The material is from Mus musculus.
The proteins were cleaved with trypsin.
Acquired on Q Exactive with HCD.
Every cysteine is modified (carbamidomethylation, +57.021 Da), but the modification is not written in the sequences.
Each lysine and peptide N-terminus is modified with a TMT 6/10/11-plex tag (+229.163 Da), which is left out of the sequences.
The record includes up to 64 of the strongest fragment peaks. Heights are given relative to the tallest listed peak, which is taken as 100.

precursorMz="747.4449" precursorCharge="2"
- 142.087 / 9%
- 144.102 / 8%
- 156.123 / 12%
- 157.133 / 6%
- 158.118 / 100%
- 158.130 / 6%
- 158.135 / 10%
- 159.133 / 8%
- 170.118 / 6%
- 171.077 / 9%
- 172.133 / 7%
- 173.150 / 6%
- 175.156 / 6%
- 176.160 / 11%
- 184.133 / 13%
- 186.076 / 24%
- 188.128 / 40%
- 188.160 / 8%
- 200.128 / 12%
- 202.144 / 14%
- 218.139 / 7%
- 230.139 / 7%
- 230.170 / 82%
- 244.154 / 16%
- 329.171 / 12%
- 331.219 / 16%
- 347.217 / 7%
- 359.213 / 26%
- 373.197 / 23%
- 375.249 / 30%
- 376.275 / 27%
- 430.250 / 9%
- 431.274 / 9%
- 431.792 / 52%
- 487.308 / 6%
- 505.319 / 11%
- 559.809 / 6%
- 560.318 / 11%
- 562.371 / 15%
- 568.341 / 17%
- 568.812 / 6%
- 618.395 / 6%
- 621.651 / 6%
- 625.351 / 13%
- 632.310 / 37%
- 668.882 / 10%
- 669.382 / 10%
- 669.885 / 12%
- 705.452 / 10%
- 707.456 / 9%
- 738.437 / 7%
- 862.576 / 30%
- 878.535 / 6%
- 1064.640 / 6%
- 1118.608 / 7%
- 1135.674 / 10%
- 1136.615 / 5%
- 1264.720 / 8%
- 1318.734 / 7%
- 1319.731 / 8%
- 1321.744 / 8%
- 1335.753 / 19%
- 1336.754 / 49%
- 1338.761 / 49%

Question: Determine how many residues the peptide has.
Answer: A total of 7 residues.

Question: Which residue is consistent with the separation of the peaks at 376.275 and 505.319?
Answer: The spacing comes out at 129.044. That corresponds to glutamate (E), residue mass 129.043.

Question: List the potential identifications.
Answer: EASDKEK
Certainty: probable, 95%

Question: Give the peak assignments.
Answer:
mz,ion
230.170,intact tag
331.219,a1
359.213,b1
376.275,y1
430.250,b2
487.308,y2-H2O
505.319,y2
559.809,b6(2+)
568.341,y6(2+)
632.310,b4
738.437,precursor-H2O(2+)
862.576,y3
1064.640,y5
1118.608,b6
1135.674,y6

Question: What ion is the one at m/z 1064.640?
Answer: The peak at m/z 1064.640 is the ion y5, which here means the last 5 residues (SDKEK), charge 1+.

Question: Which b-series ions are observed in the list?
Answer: b1, b2, b4 and b6.

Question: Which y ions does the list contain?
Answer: y1, y2, y3, y5 and y6.

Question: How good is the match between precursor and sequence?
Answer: The calculated m/z equals 747.4426; accordingly, the error equals +3.1 ppm.